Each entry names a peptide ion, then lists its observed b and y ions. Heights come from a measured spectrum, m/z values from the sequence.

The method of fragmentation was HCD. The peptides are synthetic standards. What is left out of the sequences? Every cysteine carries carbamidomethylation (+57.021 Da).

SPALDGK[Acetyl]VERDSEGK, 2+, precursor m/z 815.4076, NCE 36
147.113 5 y1+
185.092 60 b2+
204.134 37 y2+
256.129 100 b3+
369.213 13 b4+
420.209 14 y4+
484.240 15 b5+
535.236 3 y5+
573.791 16 y10++
687.847 16 y12++
691.337 16 y6+
723.365 6 y13++
771.892 21 y14++
820.380 23 y7+
919.448 34 y8+
1089.553 5 y9+
1146.575 90 y10+
1210.606 10 b11+
1261.602 96 y11+
1374.686 29 y12+
1426.681 5 b13+
1445.723 24 y13+

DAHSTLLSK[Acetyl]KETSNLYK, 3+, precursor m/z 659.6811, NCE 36
147.113 100 y1+
310.176 61 y2+
324.130 55 b3+
512.210 24 b5+
624.335 18 y5+
625.294 20 b6+
725.383 48 y6+
738.378 26 b7+
825.410 20 b8+
827.457 21 y14++
854.425 84 y7+
982.520 60 y8+
995.516 18 b9+
1239.658 19 y10+

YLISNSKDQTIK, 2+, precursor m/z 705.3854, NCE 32
147.113 19 y1+
260.197 8 y2+
277.155 100 b2+
361.245 4 y3+
390.239 8 b3+
467.254 7 y8++
477.271 3 b4+
489.303 14 y4+
510.770 34 y9++
567.312 56 y10++
591.314 1 b5+
604.330 13 y5+
623.854 18 y11++
678.346 1 b6+
732.425 9 y6+
819.457 20 y7+
921.468 5 b8+
933.500 21 y8+
1020.532 82 y9+
1049.526 2 b9+
1133.616 49 y10+
1150.574 5 b10+
1246.700 3 y11+
1263.658 2 b11+

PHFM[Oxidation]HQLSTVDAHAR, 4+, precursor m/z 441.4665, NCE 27
175.119 9 y1+
192.111 43 y3++
227.630 100 y4++
235.119 45 b2+
246.156 33 y2+
285.143 11 y5++
333.644 8 b5++
334.677 14 y6++
382.187 6 b3+
383.215 39 y3+
385.201 17 y7++
397.674 46 b6++
412.214 13 y11+++
428.717 33 y8++
437.205 36 b11+++
454.252 22 y4+
461.226 6 y12+++
485.259 20 y9++
497.732 7 b8++
510.249 24 y13+++
529.223 7 b4+
530.249 14 b14+++
548.256 15 b9++
549.289 3 y10++
555.935 20 y14+++
569.279 66 y5+
597.790 2 b10++
617.818 9 y11++
655.303 20 b11++
666.282 20 b5+
668.347 24 y6+
690.822 2 b12++
769.395 16 y7+
856.427 26 y8+
969.511 7 y9+

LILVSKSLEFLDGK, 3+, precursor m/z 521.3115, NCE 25
147.113 2 y1+
204.134 5 y2+
227.175 19 b2+
319.161 2 y3+
340.259 3 b3+
518.787 1 y9++
562.303 13 y10++
579.314 2 y5+
611.838 18 y11++
668.380 100 y12++
708.356 2 y6+
724.922 8 y13++
821.440 1 y7+
908.472 4 y8+
1123.599 2 y10+

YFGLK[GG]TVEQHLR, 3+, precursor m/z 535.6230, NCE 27
175.119 9 y1+
277.164 1 y4++
288.203 9 y2+
311.139 12 b2+
341.685 1 y5++
368.160 5 b3+
425.262 7 y3+
441.743 3 y7++
553.320 9 y4+
562.812 21 y8++
619.354 10 y9++
647.865 100 y10++
659.333 1 b10++
682.363 14 y5+
721.399 33 y11++
781.432 6 y6+
824.430 1 b6+
882.479 14 y7+
1124.617 1 y8+

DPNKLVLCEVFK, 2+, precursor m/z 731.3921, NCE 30
147.113 8 y1+
213.087 3 b2+
294.181 16 y2+
393.250 5 y3+
398.207 2 y6++
455.225 38 b4+
522.292 6 y4+
568.309 27 b5+
625.352 19 y10++
667.377 13 b6+
673.879 100 y11++
682.323 15 y5+
780.461 6 b7+
795.407 39 y6+
894.475 55 y7+
940.492 1 b8+
1007.559 46 y8+
1069.535 3 b9+
1168.603 5 b10+
1249.697 8 y10+
1315.672 2 b11+

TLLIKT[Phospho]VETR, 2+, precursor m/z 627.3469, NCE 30
175.119 26 y1+
215.139 100 b2+
276.167 51 y2+
328.223 91 b3+
405.209 15 y3+
407.197 16 y6++
441.307 15 b4+
463.739 31 y7++
504.278 25 y4+
520.281 69 y8++
576.823 17 y9++
685.292 11 y5+
813.387 37 y6+
926.471 39 y7+
978.527 8 b8+
1039.555 26 y8+

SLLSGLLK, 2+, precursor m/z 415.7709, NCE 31
147.113 10 y1+
201.123 38 b2+
260.197 25 y2+
314.207 2 b3+
373.281 3 y3+
430.302 12 y4+
517.334 47 y5+
630.419 100 y6+
743.503 3 y7+

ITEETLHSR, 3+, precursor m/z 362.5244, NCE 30
175.119 89 y1+
200.109 20 y3++
215.139 16 b2+
256.651 8 y4++
262.151 55 y2+
307.174 13 y5++
371.696 15 y6++
399.210 94 y3+
436.217 12 y7++
486.741 13 y8++
512.294 50 y4+
613.342 97 y5+
742.384 100 y6+
871.427 16 y7+

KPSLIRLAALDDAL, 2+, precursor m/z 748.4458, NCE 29
132.102 11 y1+
203.139 14 y2+
226.155 26 b2+
426.271 5 b4+
433.193 5 y4+
440.292 4 b8++
475.811 10 b9++
532.353 19 b10++
539.355 4 b5+
546.277 4 y5+
589.866 33 b11++
647.380 100 b12++
682.898 98 b13++
684.398 14 y13++
695.456 5 b6+
808.540 4 b7+
879.577 11 b8+
950.615 11 b9+
957.536 8 y9+
1063.699 10 b10+
1070.620 10 y10+
1178.726 10 b11+
1183.704 7 y11+
1270.737 29 y12+
1293.753 12 b12+
1364.790 4 b13+
1367.789 45 y13+

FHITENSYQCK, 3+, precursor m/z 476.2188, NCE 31
147.113 19 y1+
250.137 3 b4++
285.135 100 b2+
299.636 8 y4++
307.143 67 y2+
314.658 3 b5++
343.152 4 y5++
398.219 61 b3+
400.174 1 y6++
415.196 6 b7++
435.202 58 y3+
499.266 27 b4+
515.219 3 y8++
598.265 58 y4+
628.309 33 b5+
685.297 40 y5+
742.352 23 b6+
799.340 7 y6+
829.384 14 b7+